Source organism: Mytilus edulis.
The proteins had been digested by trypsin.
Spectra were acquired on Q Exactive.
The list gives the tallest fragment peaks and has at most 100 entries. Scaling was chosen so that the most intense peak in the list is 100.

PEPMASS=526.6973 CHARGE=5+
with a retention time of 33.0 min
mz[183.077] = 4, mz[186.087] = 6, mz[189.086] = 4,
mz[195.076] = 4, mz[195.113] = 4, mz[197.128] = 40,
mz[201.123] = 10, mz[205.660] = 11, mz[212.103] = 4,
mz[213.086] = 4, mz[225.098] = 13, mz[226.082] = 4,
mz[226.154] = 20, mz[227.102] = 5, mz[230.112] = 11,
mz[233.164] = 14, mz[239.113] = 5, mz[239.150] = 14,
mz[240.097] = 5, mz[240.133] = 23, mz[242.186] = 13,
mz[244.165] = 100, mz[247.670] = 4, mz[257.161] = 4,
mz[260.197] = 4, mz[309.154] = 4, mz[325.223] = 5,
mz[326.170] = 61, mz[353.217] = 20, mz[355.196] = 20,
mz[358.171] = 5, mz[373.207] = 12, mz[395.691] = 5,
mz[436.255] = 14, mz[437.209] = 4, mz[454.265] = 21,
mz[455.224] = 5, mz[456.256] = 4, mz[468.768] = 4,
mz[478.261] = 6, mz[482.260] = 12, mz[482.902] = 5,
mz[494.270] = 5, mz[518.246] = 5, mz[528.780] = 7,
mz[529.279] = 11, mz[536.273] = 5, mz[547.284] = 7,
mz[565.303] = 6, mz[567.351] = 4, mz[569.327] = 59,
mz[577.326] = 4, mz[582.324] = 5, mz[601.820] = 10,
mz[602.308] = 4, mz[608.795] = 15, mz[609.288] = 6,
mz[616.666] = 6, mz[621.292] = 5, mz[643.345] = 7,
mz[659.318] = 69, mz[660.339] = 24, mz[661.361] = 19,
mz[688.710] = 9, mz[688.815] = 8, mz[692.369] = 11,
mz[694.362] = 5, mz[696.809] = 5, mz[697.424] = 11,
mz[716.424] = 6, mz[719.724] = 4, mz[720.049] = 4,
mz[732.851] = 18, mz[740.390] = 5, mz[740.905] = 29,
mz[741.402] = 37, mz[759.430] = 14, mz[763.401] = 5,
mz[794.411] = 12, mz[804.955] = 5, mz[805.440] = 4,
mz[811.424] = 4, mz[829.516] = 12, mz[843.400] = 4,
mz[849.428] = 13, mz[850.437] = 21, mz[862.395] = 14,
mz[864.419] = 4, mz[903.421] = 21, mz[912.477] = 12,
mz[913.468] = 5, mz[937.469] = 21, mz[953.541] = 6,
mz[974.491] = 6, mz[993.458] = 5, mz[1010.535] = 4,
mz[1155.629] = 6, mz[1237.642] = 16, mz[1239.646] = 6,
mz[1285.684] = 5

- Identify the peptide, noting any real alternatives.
  LKPVEPTQQKPVETTQQKPVEPK
P(correct): 99%

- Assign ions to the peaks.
  226.154 [y2-H2O] | 242.186 [b2] | 244.165 [y2] | 325.223 [internal-KPV] | 326.170 [internal-PVE] | 355.196 [y3-H2O] | 358.171 [internal-TQQ] | 373.207 [y3] | 454.265 [y4-H2O] | 455.224 [internal-PTQQ] | 494.270 [y13+++] | 567.351 [b5] | 569.327 [y5] | 692.369 [y12++] | 697.424 [y6] | 740.905 [y13++] | 741.402 [y13++ 13C] | 804.955 [y14++] | 953.541 [y8] | 1155.629 [y10]

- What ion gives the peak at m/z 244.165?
  At m/z 244.165: y2, corresponding to the last 2 residues (PK), charge 1+.

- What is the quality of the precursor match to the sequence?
  m/z calculated: 526.6970. Resulting error: +0.6 ppm.